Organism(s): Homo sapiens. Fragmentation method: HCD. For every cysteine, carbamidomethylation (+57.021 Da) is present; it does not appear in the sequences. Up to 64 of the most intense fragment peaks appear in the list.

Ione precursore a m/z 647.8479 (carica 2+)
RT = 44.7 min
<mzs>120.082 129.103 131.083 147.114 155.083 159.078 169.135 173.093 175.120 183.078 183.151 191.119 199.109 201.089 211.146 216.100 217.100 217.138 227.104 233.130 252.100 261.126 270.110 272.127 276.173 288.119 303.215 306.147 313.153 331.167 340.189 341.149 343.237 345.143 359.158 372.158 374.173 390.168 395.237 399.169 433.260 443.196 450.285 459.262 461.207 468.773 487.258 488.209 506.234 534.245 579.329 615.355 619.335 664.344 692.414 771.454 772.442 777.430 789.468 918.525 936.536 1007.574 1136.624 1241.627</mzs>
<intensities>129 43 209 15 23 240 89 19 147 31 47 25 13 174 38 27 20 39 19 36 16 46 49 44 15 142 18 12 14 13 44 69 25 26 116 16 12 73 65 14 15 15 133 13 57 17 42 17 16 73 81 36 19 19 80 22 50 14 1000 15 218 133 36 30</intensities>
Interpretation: SAEAFPLEFKR
Estimated confidence: 99%
Competing matches: none
PTMs: none
Precursor mass error: +7.3 ppm
Source protein: Pro-opiomelanocortin (POMC, P01189)
Protein positions: 168-178
Species: Homo sapiens
Order taken from the database: S1-A2
Fragment ions:
| m/z | ion |
|---|---|
| 120.082 | imm. F |
| 131.083 | a2 |
| 159.078 | b2 |
| 173.093 | internal AE-CO |
| 175.120 | y1 |
| 183.078 | internal AE-H2O |
| 183.151 | internal PL-CO |
| 201.089 | internal AE |
| 211.146 | internal PL |
| 270.110 | b3-H2O |
| 272.127 | internal AEA |
| 276.173 | internal FK |
| 288.119 | b3 |
| 303.215 | y2 |
| 340.189 | internal PLE |
| 341.149 | b4-H2O |
| 359.158 | b4 |
| 395.237 | y6++ |
| 433.260 | y3-NH3 |
| 450.285 | y3 |
| 468.773 | y7++ |
| 487.258 | internal FPLE |
| 579.329 | y4 |
| 615.355 | internal PLEFK |
| 692.414 | y5 |
| 771.454 | y6-H2O |
| 772.442 | y6-NH3 |
| 789.468 | y6 |
| 918.525 | y7-H2O |
| 936.536 | y7 |
| 1007.574 | y8 |
| 1136.624 | y9 |